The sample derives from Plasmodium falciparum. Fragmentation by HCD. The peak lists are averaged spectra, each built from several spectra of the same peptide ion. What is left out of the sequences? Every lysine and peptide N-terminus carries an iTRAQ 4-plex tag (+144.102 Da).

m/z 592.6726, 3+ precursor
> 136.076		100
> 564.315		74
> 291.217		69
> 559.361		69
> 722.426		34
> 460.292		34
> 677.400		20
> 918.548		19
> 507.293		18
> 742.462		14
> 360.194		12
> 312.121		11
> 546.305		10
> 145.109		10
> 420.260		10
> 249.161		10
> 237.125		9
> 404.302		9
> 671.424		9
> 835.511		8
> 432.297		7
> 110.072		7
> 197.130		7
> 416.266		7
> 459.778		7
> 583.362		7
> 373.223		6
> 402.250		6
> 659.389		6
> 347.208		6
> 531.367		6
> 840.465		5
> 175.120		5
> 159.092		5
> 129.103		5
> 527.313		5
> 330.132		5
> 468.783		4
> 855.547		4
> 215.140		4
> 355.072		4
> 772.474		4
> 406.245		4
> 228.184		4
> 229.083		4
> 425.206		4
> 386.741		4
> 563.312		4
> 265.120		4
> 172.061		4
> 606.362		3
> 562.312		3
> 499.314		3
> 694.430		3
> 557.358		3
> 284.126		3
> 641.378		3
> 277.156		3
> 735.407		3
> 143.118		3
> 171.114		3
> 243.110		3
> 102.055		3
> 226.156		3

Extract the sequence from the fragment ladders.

The precursor sits at m/z 592.6726 with charge 3+, so the neutral mass is 1774.996 Da.

With water plus a proton (19.018) as the starting point, the y ladder from the C-terminus reads:
y1 291.217: +272.199 = K(+144.10)
y2 420.260: +129.043 = E
y3 507.293: +87.033 = S
y4 564.315: +57.022 = G
y5 677.400: +113.085 = L/I
y6 840.465: +163.065 = Y
What is left from the last y ion to MH+: 935.54 = an unresolved gap

The b series goes from the N-terminus, and its starting value is a proton (1.007):
b2 347.208: +346.201 = a gap consistent with T + T, after taking off the terminal +144.10
b3 460.292: +113.084 = L/I
b4 559.361: +99.069 = V
b5 722.426: +163.065 = Y
b6 835.511: +113.085 = L/I

From b 835.511, y 840.465 and the neutral mass: 101.03 = T

So far the sequence reads <346.201>LVYLTYLGSEK, with masses in place of the unread parts. L = Leu or Ile.

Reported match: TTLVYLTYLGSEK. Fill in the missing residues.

346.201 = [+144.1021]-TT (calculated 346.197)
Peptide mass: 1774.996 Da (calculated).

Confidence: confident
Fragment ions: 102.055 is immonium E | 136.076 is immonium Y | 143.118 is LG-CO internal | 145.109 is intact tag | 171.114 is LG internal | 197.130 is TL-H2O internal | 215.140 is TL internal | 237.125 is TY-CO internal | 249.161 is YL-CO internal | 265.120 is TY internal | 277.156 is YL internal | 291.217 is y1+ | 347.208 is b2+ | 402.250 is y2-H2O+ | 420.260 is y2+ | 432.297 is a3+ | 460.292 is b3+ | 507.293 is y3+ | 531.367 is a4+ | 546.305 is y4-H2O+ | 559.361 is b4+ | 564.315 is y4+ | 659.389 is y5-H2O+ | 677.400 is y5+ | 694.430 is a5+ | 722.426 is b5+ | 835.511 is b6+ | 840.465 is y6+ | 918.548 is b7-H2O+